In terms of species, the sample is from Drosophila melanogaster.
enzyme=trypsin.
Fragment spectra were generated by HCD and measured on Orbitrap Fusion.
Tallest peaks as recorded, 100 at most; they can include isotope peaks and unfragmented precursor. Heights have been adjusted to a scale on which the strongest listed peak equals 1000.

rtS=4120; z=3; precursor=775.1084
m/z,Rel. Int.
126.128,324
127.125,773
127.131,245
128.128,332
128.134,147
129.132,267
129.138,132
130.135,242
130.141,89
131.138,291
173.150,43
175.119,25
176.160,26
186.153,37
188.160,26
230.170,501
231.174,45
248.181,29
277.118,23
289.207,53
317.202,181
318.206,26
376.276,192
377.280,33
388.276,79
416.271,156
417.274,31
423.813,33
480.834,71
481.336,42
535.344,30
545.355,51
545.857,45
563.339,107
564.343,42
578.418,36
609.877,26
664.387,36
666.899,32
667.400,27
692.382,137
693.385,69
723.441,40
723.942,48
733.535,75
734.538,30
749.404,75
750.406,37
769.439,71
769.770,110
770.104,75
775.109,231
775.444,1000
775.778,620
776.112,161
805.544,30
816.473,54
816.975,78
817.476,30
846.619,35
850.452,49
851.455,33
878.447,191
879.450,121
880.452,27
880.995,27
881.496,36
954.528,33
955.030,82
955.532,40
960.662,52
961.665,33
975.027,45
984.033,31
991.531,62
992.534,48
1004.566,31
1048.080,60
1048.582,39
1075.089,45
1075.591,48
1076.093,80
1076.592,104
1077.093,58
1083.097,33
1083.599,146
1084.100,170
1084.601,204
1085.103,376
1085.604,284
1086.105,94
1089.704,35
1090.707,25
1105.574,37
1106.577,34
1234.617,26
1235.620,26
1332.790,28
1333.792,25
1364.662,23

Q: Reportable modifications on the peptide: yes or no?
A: Yes. Modification entry: a TMT 6/10/11-plex tag on the N-terminus, a TMT 6/10/11-plex tag on K13 and a TMT 6/10/11-plex tag on K14.

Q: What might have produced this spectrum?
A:
  (tmt)-SVFEGELNEENLK(tmt)K(tmt) (99%)

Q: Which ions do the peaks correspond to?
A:
127.125	reporter
230.170	tag ion
128.128	reporter
126.128	reporter
131.138	reporter
129.132	reporter
127.131	reporter
130.135	reporter
775.109	parent(3+)
376.276	y1
878.447	b6
317.202	b1
416.271	b2
128.134	reporter
692.382	b4
129.138	reporter
879.450	b6 iso1
769.770	parent-17(3+) iso1
563.339	b3
130.141	reporter
388.276	a2
816.975	y10(2+) iso1
733.535	y2
749.404	b5
770.104	parent-17(3+) iso2
769.439	parent-17(3+)
480.834	y4(2+)
693.385	b4 iso1
991.531	b7
816.473	y10(2+)
289.207	a1
960.662	y4
545.355	y5(2+)
850.452	a6
723.942	y8(2+) iso1
992.534	b7 iso1
545.857	y5(2+) iso1
231.174	tag ion iso1
481.336	y4(2+) iso1
564.343	b3 iso1
723.441	y8(2+)
1105.574	b8
750.406	b5 iso1
664.387	a4
881.496	y11(2+) iso1
846.619	y3
1089.704	y5
1106.577	b8 iso1
377.280	y1 iso1
423.813	y3(2+)
851.455	a6 iso1
961.665	y4 iso1
954.528	y12(2+)
666.899	y7(2+)
417.274	b2 iso1
817.476	y10(2+) iso2
535.344	a3
734.538	y2 iso1
1332.790	y7
880.452	b6 iso2
667.400	y7(2+) iso1
880.995	y11(2+)
609.877	y6(2+)
1235.620	b9 iso1
318.206	b1 iso1
1234.617	b9
1090.707	y5 iso1
1333.792	y7 iso1
277.118	internal FE

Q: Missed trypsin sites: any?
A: Yes, 1: after K13.

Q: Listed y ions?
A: y1, y2, y3, y4, y5, y6, y7, y8, y10, y11 and y12.